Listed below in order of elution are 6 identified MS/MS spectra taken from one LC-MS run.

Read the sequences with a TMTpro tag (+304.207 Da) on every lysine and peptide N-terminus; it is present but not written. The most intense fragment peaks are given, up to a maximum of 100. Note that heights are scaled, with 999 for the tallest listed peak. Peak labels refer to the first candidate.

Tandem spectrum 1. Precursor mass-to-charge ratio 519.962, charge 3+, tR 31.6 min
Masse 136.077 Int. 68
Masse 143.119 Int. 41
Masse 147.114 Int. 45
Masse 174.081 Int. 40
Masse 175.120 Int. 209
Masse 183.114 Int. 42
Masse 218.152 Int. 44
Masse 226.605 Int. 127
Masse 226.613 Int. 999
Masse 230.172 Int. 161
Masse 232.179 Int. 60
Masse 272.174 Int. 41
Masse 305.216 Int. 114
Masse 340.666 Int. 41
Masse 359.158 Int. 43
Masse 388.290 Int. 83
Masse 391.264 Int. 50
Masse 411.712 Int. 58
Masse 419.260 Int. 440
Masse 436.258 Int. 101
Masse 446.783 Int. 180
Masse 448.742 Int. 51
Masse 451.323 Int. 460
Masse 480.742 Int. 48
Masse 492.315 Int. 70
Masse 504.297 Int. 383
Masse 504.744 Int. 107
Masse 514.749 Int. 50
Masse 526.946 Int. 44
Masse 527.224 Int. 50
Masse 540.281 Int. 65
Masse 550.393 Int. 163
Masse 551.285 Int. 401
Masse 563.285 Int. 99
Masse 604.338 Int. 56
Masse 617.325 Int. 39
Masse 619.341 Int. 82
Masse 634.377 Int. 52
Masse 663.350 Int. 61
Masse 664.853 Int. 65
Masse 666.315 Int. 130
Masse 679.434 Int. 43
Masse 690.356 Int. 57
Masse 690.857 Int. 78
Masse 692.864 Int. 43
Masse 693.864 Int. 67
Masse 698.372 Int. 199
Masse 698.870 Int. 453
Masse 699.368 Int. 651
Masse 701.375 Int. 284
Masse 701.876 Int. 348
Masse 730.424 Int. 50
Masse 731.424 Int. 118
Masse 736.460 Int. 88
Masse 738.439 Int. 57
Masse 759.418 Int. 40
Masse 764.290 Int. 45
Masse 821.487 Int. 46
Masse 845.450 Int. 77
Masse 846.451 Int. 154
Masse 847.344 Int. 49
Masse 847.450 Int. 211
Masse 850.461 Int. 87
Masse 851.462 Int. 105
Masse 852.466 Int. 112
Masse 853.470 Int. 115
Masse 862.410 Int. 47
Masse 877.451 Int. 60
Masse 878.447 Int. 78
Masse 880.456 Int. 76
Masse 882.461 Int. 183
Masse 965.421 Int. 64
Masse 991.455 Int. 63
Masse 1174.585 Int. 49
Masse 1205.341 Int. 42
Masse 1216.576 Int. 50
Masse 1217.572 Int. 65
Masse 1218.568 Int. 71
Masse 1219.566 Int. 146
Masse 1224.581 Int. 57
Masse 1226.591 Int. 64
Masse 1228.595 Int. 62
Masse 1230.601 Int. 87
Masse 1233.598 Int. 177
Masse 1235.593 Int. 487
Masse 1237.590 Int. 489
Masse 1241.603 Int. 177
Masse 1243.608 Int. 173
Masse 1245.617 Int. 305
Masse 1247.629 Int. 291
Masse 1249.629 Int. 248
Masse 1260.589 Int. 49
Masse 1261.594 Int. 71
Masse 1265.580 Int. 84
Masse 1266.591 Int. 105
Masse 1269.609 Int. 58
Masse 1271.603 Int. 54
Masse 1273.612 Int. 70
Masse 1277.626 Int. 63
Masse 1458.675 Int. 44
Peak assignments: y1 +K = 451.323; y2 +V = 550.393; y3 +E = 679.434; y4 +G = 736.460; y5++ +R = 446.783; y6++ +D = 504.297; b1 +M = 436.258; b2 +D = 551.285; b3 +D = 666.315; b4++ +R = 411.712; b6++ +GE = 504.744; b5-NH3 = 862.410; b6-NH3 = 991.455; whole tag = 305.216
Likeliest peptide: MDDRGEVK
Probability correct: 99%
Also possible: none
Molecular formula: C53[13C]14H114N14[15N]4O21S
Theoretical neutral mass: 1556.8478 Da
Bonds covered: 7 of 7
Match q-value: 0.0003
Precursor neutral mass: 1556.864 Da
Order not shown by the fragments: none

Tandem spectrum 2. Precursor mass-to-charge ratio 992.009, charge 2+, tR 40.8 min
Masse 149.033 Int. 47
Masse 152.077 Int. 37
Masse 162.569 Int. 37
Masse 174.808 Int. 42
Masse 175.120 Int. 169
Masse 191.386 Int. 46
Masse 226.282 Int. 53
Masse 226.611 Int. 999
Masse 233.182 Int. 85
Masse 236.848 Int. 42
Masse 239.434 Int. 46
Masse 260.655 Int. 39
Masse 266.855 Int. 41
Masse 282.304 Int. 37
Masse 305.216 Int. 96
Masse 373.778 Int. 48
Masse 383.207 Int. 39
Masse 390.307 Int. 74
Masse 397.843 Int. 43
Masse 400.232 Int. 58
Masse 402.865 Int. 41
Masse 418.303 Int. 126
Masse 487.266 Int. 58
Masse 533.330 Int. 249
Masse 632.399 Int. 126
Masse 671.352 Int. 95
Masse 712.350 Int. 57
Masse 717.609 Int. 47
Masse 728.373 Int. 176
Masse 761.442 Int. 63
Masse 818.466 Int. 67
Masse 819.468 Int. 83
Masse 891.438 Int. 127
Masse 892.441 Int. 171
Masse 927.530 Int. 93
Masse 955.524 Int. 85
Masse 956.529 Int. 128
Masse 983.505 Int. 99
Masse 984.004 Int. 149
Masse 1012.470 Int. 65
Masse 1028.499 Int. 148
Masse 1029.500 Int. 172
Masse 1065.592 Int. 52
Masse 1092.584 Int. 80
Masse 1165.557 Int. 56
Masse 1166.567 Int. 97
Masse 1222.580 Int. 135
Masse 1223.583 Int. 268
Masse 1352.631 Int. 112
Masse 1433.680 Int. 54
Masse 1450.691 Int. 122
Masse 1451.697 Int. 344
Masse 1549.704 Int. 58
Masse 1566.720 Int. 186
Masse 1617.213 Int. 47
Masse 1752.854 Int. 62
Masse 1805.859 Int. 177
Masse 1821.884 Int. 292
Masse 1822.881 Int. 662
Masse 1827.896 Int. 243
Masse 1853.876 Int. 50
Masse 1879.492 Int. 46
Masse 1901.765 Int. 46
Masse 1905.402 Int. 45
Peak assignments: y1 +R = 175.120; y3 +PQ = 400.232; y4 +S = 487.266; y6 +PS = 671.352; y7 +G = 728.373; y8 +Y = 891.438; y9 +H = 1028.499; y10 +H = 1165.557; y11 +G = 1222.580; y13 +VE = 1450.691; b1 +I = 418.303; b2 +D = 533.330; b3 +V = 632.399; b4 +E = 761.442; b5 +G = 818.466; b6 +H = 955.524; b7 +H = 1092.584; y3-NH3 = 383.207; a1 = 390.307; a6 = 927.530; precursor-NH3++ = 983.505; whole tag = 305.216; precursor-NH3++ iso1 = 984.004; y9 iso1 = 1029.500
Likeliest peptide: IDVEGHHYGPSSPQR
Probability correct: 99%
Also possible: none
Molecular formula: C80[13C]7H132N24[15N]2O27
Theoretical neutral mass: 1981.9931 Da
Bonds covered: 12 of 14
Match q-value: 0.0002
Precursor neutral mass: 1982.003 Da
Order not shown by the fragments: P10-S11, P13-Q14

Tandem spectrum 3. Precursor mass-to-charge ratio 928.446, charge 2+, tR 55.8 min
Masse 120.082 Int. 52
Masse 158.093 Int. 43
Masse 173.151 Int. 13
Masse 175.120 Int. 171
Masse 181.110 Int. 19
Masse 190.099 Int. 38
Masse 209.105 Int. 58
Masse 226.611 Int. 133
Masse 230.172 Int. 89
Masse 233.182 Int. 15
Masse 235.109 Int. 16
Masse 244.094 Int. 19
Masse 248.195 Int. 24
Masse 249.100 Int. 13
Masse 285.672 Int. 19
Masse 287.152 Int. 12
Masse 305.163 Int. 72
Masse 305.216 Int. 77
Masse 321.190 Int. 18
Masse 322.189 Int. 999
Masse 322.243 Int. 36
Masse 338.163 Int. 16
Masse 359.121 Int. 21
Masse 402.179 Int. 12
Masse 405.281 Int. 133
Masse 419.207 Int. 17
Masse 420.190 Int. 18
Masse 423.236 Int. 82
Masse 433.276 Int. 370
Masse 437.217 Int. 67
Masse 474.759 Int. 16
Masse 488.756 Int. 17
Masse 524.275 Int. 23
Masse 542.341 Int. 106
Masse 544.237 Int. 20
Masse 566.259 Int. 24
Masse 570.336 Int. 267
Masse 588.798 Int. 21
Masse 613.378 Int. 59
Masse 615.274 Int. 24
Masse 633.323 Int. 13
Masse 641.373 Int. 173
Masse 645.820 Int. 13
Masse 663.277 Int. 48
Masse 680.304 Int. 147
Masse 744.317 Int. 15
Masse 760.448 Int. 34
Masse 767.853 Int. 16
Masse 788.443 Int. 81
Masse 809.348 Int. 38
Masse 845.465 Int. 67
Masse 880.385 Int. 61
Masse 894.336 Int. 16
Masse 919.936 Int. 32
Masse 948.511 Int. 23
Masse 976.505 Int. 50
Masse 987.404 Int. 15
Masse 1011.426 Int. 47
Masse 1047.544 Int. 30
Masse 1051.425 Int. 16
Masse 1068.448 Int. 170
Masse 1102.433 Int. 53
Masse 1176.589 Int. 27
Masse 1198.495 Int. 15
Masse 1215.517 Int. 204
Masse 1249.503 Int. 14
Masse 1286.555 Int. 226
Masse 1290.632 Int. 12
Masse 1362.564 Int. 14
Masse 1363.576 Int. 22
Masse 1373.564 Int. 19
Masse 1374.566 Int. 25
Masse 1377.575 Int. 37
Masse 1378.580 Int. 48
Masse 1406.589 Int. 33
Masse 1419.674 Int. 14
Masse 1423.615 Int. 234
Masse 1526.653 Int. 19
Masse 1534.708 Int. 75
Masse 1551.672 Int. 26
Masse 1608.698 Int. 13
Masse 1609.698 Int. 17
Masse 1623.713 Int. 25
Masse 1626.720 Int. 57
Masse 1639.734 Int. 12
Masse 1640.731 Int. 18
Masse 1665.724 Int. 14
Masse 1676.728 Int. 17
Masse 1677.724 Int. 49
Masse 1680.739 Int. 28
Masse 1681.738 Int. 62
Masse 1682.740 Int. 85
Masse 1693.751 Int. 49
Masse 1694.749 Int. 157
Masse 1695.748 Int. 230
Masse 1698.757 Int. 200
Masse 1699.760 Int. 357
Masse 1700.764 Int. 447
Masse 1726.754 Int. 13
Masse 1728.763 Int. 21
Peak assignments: y1 +R = 175.120; y2 +F = 322.189; y3 +D = 437.217; y4 +E = 566.259; y5 +N = 680.304; y6 +E = 809.348; y7 +A = 880.385; y8 +M = 1011.426; y9 +G = 1068.448; y10 +F = 1215.517; y11 +A = 1286.555; y12 +H = 1423.615; b1 +Q = 433.276; b2 +H = 570.336; b3 +A = 641.373; b4 +F = 788.443; b5 +G = 845.465; b6 +M = 976.505; b6++ = 488.756; b7 +A = 1047.544; b7++ = 524.275; b8 +E = 1176.589; b8++ = 588.798; b9 +N = 1290.632; b9++ = 645.820; b10 +E = 1419.674; b11 +D = 1534.708; b11++ = 767.853; y1-NH3 = 158.093; y2-NH3 = 305.163; y3-H2O = 419.207; y3-NH3 = 420.190; y5-NH3 = 663.277; y9-NH3 = 1051.425; y10-NH3 = 1198.495; y12-NH3 = 1406.589; a1 = 405.281; a2 = 542.341; a3 = 613.378; a4 = 760.448; a6 = 948.511; precursor-NH3++ = 919.936; int(HA-CO) = 181.110; int(HA) = 209.105; int(EN) = 244.094; int(NED) = 359.121; F immonium = 120.082; whole tag = 305.216
Likeliest peptide: QHAFGMAENEDFR
Probability correct: 99%
Also possible: none
Molecular formula: C74[13C]7H119N21[15N]2O25S
Theoretical neutral mass: 1854.8644 Da
Bonds covered: 12 of 12
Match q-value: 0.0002
Precursor neutral mass: 1854.877 Da
Order not shown by the fragments: none

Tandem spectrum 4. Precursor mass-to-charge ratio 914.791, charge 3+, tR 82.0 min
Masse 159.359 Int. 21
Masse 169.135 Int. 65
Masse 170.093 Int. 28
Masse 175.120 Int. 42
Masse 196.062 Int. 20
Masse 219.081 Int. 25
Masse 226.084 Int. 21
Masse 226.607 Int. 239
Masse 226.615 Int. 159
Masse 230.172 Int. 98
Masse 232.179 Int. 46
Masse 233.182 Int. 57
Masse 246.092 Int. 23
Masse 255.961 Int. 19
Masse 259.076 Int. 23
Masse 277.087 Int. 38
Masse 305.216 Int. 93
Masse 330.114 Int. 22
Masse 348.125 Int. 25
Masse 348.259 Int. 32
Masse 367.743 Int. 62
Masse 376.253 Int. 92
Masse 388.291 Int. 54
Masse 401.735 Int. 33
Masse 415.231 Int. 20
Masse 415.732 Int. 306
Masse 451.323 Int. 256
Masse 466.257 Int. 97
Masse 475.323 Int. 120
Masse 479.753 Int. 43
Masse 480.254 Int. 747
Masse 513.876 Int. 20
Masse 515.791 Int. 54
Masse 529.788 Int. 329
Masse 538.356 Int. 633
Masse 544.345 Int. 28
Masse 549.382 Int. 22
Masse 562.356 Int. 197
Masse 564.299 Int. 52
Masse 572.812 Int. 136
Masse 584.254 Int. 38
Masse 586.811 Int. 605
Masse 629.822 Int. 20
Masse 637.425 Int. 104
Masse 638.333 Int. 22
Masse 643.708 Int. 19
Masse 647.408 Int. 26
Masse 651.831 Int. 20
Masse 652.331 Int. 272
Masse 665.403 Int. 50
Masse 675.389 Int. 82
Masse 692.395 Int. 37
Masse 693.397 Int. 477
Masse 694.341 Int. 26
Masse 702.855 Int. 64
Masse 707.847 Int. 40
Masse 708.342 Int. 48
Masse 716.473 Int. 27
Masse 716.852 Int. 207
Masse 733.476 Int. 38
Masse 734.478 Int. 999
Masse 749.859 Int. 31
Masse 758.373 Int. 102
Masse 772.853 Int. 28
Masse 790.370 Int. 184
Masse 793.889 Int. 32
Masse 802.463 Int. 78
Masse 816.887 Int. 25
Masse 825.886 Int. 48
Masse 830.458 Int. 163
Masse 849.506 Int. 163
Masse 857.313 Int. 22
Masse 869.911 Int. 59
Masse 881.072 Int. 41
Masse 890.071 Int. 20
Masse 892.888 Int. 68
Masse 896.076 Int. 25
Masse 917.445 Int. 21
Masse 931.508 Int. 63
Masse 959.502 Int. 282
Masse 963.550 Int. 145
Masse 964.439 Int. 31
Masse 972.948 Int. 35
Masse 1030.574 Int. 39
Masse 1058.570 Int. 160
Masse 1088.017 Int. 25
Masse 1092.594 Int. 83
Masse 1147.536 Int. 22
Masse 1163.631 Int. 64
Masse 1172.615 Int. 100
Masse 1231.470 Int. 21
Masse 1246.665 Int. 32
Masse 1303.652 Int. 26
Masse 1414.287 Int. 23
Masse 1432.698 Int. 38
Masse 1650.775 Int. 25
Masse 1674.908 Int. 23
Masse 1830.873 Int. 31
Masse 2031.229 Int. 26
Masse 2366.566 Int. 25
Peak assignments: y1 +K = 451.323; y2 +S = 538.356; y3 +V = 637.425; y4 +P = 734.478; y4++ = 367.743; y5 +D = 849.506; y6 +N = 963.550; y7 +E = 1092.594; y8 +A = 1163.631; b1 +A = 376.253; b2 +V = 475.323; b3 +S = 562.356; b4 +M = 693.397; b5 +H = 830.458; b5++ = 415.732; b6 +E = 959.502; b6++ = 480.254; b7 +V = 1058.570; b7++ = 529.788; b8 +N = 1172.615; b8++ = 586.811; b9 +M = 1303.652; b9++ = 652.331; b10 +E = 1432.698; b10++ = 716.852; b11++ +M[+15.9949] = 790.370; b12 +A = 1650.775; b12++ = 825.886; y4-H2O = 716.473; y9-CH4SO = 1246.665; b3-H2O = 544.345; b4-H2O = 675.389; b10-H2O++ = 707.847; b10-NH3++ = 708.342; b12-H2O++ = 816.887; a1 = 348.259; a4 = 665.403; a5 = 802.463; a6 = 931.508; a7 = 1030.574; int(SM) = 219.081; int(NM) = 246.092; int(EM[+15.9949]-H2O) = 259.076; int(EM[+15.9949]) = 277.087; int(EM[+15.9949]A-H2O) = 330.114; int(EM[+15.9949]A) = 348.125; whole tag = 305.216
Likeliest peptide: AVSMHEVNMEM[+15.9949]AENDPVSK
Probability correct: 99%
Also possible: none
Molecular formula: C102[13C]14H190N26[15N]4O39S3
Theoretical neutral mass: 2741.3320 Da
Bonds covered: 18 of 18
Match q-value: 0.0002
Precursor neutral mass: 2741.351 Da
Order not shown by the fragments: none

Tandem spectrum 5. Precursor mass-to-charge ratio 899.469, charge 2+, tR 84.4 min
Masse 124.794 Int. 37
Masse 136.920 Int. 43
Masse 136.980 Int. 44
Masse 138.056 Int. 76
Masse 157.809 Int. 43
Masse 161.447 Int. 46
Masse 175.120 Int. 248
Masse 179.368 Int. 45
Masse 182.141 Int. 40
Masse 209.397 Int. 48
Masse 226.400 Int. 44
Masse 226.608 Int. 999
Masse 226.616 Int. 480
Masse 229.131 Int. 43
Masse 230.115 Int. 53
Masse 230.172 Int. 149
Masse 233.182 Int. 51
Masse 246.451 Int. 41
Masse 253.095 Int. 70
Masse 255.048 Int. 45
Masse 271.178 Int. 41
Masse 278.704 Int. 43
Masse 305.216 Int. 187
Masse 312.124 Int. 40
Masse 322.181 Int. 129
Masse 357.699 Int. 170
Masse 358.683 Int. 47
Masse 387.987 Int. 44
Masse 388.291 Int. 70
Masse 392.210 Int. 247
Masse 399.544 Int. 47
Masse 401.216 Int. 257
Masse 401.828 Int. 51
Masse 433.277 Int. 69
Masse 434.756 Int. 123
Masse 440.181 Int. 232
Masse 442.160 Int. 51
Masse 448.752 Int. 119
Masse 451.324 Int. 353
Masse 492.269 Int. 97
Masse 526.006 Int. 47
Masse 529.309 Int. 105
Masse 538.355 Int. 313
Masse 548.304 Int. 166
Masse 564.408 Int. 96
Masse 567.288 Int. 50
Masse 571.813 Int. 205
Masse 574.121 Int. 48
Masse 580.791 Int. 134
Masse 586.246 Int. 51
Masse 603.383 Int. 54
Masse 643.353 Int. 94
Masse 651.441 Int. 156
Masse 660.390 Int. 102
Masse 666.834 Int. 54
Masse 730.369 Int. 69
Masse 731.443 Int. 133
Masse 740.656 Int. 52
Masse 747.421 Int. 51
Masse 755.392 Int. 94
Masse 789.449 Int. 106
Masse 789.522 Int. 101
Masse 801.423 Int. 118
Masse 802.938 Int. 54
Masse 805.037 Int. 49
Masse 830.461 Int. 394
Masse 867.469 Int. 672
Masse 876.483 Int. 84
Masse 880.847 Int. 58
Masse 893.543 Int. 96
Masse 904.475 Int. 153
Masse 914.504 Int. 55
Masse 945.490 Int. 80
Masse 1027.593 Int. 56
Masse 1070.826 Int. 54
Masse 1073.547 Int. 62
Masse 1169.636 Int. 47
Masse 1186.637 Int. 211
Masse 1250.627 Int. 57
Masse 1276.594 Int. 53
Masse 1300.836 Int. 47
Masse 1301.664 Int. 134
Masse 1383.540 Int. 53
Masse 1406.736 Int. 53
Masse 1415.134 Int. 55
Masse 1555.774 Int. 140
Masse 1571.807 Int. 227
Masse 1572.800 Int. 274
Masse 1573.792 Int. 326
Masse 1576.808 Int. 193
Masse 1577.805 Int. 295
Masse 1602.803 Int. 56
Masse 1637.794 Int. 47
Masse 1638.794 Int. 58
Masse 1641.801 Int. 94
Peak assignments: y1 +R = 175.120; y5 = 660.390; y6 +S = 747.421; y10 = 1250.627; b1 +Q = 433.277; b2 +D = 548.304; b4 +LQ = 789.449; b5 +D = 904.475; y2-NH3 = 271.178; y7-CH4SO = 830.461; y8-CH4SO = 945.490; y9-CH4SO = 1073.547; y10-CH4SO = 1186.637; y11-CH4SO = 1301.664; a5 = 876.483; precursor-CH4SO++ = 867.469; whole tag = 305.216
Likeliest peptide: QDLQDM[+15.9949]SQMILR
Probability correct: 90%
Also possible: none
Molecular formula: C68[13C]7H129N19[15N]2O25S2
Theoretical neutral mass: 1796.9085 Da
Bonds covered: 7 of 11
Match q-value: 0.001
Precursor neutral mass: 1796.923 Da
Order not shown by the fragments: L3-Q4, Q8-L11

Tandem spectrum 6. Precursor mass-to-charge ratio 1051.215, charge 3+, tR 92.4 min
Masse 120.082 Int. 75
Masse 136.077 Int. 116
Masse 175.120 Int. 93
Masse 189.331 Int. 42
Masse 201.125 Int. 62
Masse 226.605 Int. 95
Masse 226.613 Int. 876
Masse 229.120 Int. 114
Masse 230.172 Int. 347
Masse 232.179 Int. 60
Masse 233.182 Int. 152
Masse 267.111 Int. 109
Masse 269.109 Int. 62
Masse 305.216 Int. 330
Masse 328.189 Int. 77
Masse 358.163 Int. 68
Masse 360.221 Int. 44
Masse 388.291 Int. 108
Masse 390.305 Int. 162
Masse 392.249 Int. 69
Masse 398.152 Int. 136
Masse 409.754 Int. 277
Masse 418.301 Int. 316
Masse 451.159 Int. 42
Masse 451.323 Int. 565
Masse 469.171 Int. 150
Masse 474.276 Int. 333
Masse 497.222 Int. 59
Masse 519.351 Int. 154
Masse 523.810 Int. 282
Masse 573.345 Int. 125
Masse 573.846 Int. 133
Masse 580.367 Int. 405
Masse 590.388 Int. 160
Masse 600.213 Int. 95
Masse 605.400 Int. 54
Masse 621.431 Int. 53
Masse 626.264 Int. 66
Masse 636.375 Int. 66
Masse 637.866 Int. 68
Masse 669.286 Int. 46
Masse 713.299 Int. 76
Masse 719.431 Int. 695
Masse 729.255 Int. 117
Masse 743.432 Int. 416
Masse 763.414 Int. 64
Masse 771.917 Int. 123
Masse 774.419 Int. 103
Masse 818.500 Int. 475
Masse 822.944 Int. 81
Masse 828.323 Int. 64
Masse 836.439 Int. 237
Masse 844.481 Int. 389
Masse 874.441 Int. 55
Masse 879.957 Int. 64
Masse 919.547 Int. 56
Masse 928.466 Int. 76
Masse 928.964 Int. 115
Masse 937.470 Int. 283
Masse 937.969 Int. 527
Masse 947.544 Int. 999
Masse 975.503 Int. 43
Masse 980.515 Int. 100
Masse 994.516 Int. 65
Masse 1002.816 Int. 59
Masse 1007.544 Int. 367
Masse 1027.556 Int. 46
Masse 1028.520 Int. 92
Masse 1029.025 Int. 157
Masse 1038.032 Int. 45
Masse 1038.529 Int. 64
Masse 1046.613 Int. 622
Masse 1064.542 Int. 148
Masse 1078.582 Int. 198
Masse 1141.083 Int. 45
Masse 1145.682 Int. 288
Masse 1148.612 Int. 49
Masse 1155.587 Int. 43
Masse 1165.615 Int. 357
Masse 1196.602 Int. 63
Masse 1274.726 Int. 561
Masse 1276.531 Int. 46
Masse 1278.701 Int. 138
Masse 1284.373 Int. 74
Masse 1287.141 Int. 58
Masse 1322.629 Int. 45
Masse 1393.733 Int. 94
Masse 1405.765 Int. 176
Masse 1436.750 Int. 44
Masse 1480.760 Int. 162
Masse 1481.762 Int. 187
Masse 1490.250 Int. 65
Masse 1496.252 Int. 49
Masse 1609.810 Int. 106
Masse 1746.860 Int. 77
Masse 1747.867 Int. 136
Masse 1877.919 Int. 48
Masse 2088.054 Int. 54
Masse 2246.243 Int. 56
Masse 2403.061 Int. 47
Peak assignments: y1 +K = 451.323; y2 +E = 580.367; y3 +Y = 743.432; y4 +T = 844.481; y5 +Y = 1007.544; y6 +A = 1078.582; y7 +S = 1165.615; y8 +I = 1278.701; y9 +D = 1393.733; y10 +S = 1480.760; y11 +E = 1609.810; y12 +H = 1746.860; y13 +M = 1877.919; b1 +I = 418.301; b2 +T = 519.351; b3 +A = 590.388; b4 +E = 719.431; b5 +V = 818.500; b6 +E = 947.544; b7 +V = 1046.613; b8 +V = 1145.682; b9 +E = 1274.726; b10 +M = 1405.765; b11++ +H = 771.917; b12++ +E = 836.439; b13++ +S = 879.957; b14++ +D = 937.470; b14-H2O++ = 928.466; b16-H2O++ = 1028.520; a1 = 390.305; a6 = 919.547; int(IS) = 201.125; int(EV) = 229.120; int(HE) = 267.111; int(MH) = 269.109; int(VEV) = 328.189; int(EVE) = 358.163; int(EMH) = 398.152; int(HESD) = 469.171; int(VEMH) = 497.222; Y immonium = 136.077; whole tag = 305.216; b14-H2O++ iso1 = 928.964; b14++ iso1 = 937.969; b16-H2O++ iso1 = 1029.025; y10 iso1 = 1481.762; y12 iso1 = 1747.867
Likeliest peptide: ITAEVEVVEMHESDISAYTYEK
Probability correct: 99%
Also possible: none
Molecular formula: C127[13C]14H221N27[15N]4O47S
Theoretical neutral mass: 3150.5928 Da
Bonds covered: 21 of 21
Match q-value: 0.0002
Precursor neutral mass: 3150.623 Da
Order not shown by the fragments: none

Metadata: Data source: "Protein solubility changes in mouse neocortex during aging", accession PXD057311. The sample was taken from Mus musculus. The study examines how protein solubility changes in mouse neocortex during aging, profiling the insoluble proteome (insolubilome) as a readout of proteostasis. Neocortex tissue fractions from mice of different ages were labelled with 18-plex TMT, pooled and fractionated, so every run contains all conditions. Recorded for this sample: run type: fraction series; material: neocortex; fraction: basic pH fraction 54. Enzymatic digestion was performed using trypsin. Instrument and fragmentation method: Orbitrap Exploris 480, HCD.